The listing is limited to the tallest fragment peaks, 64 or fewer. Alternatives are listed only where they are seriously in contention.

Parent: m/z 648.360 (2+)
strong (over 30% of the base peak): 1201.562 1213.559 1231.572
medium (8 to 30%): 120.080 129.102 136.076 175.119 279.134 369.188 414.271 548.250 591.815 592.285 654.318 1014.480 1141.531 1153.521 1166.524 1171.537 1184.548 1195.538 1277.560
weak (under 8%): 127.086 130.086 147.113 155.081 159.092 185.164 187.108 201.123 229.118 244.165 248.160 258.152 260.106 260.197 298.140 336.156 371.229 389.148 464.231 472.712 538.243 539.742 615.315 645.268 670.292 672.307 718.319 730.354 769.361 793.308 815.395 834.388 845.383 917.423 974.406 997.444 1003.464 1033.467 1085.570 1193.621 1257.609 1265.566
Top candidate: IPGYTGH(cam)VPGLK
Confidence in the match: 0.35
Fragment annotation: 129.102 is y1-H2O; 130.086 is y1-NH3; 136.076 is immonium Y; 147.113 is y1; 260.197 is y2; 414.271 is y4; 591.815 is y11++; 1085.570 is y10

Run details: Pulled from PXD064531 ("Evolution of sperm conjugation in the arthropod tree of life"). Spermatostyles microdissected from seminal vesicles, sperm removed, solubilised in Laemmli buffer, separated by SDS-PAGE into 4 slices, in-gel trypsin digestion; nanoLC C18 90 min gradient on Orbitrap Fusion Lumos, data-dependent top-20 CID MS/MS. Experimental condition: organism: Cuerna striata; material: spermatostyles (pooled from several males); extract: SDS-PAGE gel slice, in-gel tryptic digest; fraction: gel slice 3. Protease: trypsin. Spectra were acquired on Orbitrap Fusion Lumos.